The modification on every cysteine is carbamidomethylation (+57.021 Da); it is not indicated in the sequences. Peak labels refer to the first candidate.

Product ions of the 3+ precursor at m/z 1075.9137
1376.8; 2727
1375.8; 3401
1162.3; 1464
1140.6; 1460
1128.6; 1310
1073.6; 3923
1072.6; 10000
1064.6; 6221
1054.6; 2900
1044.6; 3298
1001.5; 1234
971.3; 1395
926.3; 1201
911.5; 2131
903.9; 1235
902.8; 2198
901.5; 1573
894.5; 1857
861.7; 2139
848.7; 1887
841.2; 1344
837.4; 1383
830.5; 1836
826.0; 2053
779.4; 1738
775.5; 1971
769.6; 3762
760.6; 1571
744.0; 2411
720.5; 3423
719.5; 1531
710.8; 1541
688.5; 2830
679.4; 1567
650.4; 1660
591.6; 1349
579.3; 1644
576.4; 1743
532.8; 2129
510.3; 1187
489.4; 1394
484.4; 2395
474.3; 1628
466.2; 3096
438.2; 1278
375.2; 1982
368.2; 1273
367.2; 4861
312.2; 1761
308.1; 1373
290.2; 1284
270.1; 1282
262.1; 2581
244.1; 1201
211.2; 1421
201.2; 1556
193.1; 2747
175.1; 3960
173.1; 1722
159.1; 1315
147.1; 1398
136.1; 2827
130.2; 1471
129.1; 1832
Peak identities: 129.1 is y1-H2O or b3^2, 147.1 is y1, 244.1 is y2-H2O, 262.1 is y2, 375.2 is y3, 474.3 is y4, 484.4 is y9^2, 510.3 is b5, 532.8 is y10^2, 579.3 is a6, 688.5 is y13^2, 720.5 is b7, 760.6 is b16-H2O^2, 769.6 is b16^2, 826.0 is b17^2, 830.5 is y8, 861.7 is b18^2, 894.5 is y17^2, 926.3 is b19^2, 1044.6 is a11, 1054.6 is b11-H2O, 1064.6 is y10, 1072.6 is b11, 1073.6 is b11+i, 1128.6 is y22^2, 1375.8 is y13
Plausible peptides:
1. AANPRPLPPGTPPGDVIAEPLTPHAGEVVIDK, 99%
Modified residues: none; Chemical formula: C145H233N39O44; Error: -0.0 ppm; Explained intensity: 50%; Bonds covered: 16 of 31

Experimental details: The sample was sourced from Mycolicibacterium smegmatis. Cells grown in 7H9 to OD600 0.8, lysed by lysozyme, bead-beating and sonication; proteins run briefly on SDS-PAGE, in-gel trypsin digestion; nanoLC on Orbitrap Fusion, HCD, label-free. The sample: material: whole cells; medium: Middlebrook 7H9; time: mid-exponential phase (OD600 0.8); genotype: wild type. Digestion enzyme: trypsin. The measurements were made on Orbitrap Fusion. Fragment tolerance: 0.5 m/z.